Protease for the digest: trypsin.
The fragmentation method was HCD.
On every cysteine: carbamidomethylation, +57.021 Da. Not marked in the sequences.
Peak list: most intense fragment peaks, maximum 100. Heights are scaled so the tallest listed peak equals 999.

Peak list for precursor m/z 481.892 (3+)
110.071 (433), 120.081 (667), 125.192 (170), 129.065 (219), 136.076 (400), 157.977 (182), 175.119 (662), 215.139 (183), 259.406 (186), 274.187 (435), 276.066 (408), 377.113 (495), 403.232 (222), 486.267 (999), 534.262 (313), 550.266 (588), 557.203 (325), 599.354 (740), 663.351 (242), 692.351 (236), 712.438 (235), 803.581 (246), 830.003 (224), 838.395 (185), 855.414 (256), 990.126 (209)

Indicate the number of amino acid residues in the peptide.
Residue count: 11.

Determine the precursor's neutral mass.
That works out to 1442.654 Da: (m/z − 1.00728) × 3.

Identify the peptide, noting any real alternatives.
CDTYQLIM(ox)EVR 99%

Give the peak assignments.
immonium Y	136.076
y1	175.119
y2	274.187
b2	276.066
b3	377.113
y3	403.232
y4-CH4SO	486.267
y4	550.266
y5-CH4SO	599.354
y5	663.351
y6-CH4SO	712.438

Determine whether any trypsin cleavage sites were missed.
There are none.

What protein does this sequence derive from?
Desmocollin-1 (DSC1, Q08554), residues 315 to 325.

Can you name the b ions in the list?
b2 and b3.